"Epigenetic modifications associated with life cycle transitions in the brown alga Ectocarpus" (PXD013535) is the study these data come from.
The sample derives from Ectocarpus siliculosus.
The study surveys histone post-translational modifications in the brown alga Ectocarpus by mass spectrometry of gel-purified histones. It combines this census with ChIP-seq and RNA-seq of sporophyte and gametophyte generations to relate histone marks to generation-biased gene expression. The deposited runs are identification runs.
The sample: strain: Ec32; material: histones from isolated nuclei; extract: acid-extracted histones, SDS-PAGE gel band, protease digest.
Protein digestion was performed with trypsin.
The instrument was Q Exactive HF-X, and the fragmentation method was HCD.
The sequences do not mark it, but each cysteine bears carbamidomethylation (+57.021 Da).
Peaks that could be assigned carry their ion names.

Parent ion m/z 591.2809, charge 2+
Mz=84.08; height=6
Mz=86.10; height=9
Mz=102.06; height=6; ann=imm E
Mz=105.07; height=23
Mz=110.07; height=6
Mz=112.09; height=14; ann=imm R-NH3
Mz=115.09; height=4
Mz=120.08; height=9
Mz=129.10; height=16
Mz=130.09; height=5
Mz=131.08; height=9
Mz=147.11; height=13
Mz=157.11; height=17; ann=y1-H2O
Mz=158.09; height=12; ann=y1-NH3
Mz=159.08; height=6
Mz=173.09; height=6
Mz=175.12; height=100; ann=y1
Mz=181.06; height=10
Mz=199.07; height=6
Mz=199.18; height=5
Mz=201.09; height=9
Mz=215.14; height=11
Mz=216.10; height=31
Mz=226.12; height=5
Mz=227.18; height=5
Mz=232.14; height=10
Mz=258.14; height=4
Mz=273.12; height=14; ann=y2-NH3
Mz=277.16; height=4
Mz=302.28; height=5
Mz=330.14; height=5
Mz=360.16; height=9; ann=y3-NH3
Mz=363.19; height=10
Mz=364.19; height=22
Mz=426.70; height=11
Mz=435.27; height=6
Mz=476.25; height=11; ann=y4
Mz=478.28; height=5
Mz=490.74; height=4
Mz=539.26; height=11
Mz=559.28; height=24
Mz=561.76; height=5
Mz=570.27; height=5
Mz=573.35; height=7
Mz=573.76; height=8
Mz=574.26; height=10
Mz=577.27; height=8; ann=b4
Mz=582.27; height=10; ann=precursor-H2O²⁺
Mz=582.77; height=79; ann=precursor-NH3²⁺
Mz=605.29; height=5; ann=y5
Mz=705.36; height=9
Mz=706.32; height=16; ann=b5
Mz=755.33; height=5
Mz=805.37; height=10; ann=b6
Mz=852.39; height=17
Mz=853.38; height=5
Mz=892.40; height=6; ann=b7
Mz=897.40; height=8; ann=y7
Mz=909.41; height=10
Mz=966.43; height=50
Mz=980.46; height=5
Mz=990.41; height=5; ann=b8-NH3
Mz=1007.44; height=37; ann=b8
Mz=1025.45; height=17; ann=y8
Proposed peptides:
  RQYEEVSDR | 99%
Monoisotopic mass: 1180.5473 Da
Explained intensity: 46%
Cleavages seen: 7 of 8
Protein match: Sorting nexin 1 (SNX1, D8LM83)
Order not shown by the fragments: Y3-E4
Likely co-fragmented peptide: SQGGPSEYNSR (2+), giving b2 216.10, b4 330.14, y4 539.26, y7 852.39, y8 909.41, y9 966.43